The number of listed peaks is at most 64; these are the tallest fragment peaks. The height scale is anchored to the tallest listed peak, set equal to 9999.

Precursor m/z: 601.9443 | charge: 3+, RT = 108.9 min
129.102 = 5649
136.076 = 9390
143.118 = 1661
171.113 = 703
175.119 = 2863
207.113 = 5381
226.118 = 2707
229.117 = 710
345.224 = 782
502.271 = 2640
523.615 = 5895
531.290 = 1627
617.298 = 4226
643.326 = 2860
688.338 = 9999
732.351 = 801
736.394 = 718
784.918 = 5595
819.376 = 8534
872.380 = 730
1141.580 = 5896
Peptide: NAEQASEAALMADQQAR (0.90)
Calculated monoisotopic mass: 1802.8217 Da | Intensity explained: 37% | Bond coverage: 6 of 16 | Observed mass: 1802.811 Da | Residues the ladder does not order: N1-A9, Q14-A16
Peaks accounted for: y1 = 175.12, y4 = 502.27, y5 = 617.30, y6 = 688.34, y7 = 819.38, b9 = 872.38

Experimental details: Taxonomy: Pseudomonas putida KT2440. Experimental condition: strain: PaW85 (KT2440 isogenic); material: whole cells; genotype: truA deletion; medium: M9 glucose + casamino acids; time: mid-log phase. Peptides were produced with trypsin as the protease. Tandem mass spectra were obtained on LTQ Orbitrap XL.